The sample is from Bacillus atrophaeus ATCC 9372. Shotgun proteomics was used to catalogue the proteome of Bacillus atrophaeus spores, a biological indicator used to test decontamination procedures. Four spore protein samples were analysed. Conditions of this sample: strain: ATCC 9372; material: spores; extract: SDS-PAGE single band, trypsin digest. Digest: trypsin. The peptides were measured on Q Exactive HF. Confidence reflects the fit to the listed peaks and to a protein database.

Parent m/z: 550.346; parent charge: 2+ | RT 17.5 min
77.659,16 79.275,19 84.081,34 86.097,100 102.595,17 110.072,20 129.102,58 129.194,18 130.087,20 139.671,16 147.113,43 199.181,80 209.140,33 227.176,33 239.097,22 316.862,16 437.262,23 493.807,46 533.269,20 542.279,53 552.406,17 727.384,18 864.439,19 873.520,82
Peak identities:
* 84.081 = imm(K-NH3)
* 86.097 = imm(L/I)
* 129.102 = y1-H2O
* 130.087 = y1-NH3
* 147.113 = y1
* 199.181 = a2
* 227.176 = b2
* 437.262 = y8 2+
* 493.807 = y9 2+
* 873.520 = y8
Best match: ILGNGKLEKK
Confidence: 0.90
PTMs: none
Formula: C49H90N14O14
Intensity explained: 63%
Cleavages seen: 3 of 9
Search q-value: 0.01
Species: Bacillus atrophaeus
Order taken from the database: G3-K9